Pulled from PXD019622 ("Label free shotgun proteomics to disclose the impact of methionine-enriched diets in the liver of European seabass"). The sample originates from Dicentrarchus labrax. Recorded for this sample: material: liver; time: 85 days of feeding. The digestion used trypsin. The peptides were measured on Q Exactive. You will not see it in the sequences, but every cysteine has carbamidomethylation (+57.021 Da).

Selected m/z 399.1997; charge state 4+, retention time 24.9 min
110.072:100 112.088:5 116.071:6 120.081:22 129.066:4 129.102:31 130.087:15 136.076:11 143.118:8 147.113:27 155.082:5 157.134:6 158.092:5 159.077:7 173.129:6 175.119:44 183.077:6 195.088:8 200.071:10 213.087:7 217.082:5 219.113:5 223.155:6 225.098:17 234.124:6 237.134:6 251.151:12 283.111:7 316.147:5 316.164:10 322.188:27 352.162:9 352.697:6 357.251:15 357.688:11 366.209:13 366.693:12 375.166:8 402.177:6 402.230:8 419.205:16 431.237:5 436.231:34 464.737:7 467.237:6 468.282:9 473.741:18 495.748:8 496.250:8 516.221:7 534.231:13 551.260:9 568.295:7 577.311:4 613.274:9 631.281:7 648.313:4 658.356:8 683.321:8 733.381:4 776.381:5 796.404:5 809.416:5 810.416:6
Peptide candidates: {"HSEKIHVDPDNFR": 0.65, "HSEKLHVDPDNFR": 0.35}
The sequence fits with Ile and with Leu.
Measured neutral mass: 1592.770 Da
Fragment ions (first sequence): imm(H) = 110.072 | imm(R-NH3) = 112.088 | imm(F) = 120.081 | y1-NH3 = 158.092 | y1 = 175.119 | int(DP) = 213.087 | int(SE) = 217.082 | int(IH-CO) = 223.155 | b2 = 225.098 | int(HV) = 237.134 | int(IH) = 251.151 | y5-NH3(2+) = 316.147 | b8(3+) = 316.164 | y2 = 322.188 | int(HVD) = 352.162 | b6-H2O(2+) = 357.688 | b6(2+) = 366.693 | y3-NH3 = 419.205 | y3 = 436.231 | b8-H2O(2+) = 464.737 | b8(2+) = 473.741 | y4-NH3 = 534.231 | y4 = 551.260 | b5-H2O = 577.311 | y5-NH3 = 631.281 | y5 = 648.313